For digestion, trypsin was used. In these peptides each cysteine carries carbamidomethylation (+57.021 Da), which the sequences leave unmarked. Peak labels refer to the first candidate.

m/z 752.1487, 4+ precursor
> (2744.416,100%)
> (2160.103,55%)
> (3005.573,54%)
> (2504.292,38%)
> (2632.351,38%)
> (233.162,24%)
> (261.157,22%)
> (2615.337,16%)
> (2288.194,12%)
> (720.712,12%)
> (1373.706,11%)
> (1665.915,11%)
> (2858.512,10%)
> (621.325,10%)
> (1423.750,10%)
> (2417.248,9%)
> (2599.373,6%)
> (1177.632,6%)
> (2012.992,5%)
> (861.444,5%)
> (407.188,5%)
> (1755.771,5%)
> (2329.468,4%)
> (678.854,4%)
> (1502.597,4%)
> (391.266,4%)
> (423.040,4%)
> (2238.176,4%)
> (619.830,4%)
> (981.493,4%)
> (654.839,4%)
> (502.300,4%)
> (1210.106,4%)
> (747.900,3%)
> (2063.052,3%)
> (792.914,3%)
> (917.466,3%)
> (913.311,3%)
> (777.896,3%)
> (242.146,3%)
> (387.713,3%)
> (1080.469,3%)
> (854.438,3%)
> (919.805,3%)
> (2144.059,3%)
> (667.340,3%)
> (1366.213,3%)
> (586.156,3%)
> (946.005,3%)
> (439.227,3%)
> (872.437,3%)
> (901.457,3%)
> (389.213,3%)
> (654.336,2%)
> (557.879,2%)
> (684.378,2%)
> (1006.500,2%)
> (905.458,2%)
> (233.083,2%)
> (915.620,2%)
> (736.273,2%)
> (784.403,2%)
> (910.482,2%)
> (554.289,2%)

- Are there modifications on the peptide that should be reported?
  No, none to report.

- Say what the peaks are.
  407.188  y3
621.325  y5
1423.750  y12
1665.915  y14
2063.052  y17
2160.103  y18
720.712  y18^3
2288.194  y19
2417.248  y20
2504.292  y21
2632.351  y22
2858.512  y24
261.157  b2
502.300  b4
1177.632  b10
2599.373  b22
2615.337  y22-NH3
233.162  a2
747.900  parent-NH3^4
3005.573  parent

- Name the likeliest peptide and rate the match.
  FIIQSEKPPHYLESRVEAFLITMEK, confident

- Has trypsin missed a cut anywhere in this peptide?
  1 missed, following R15.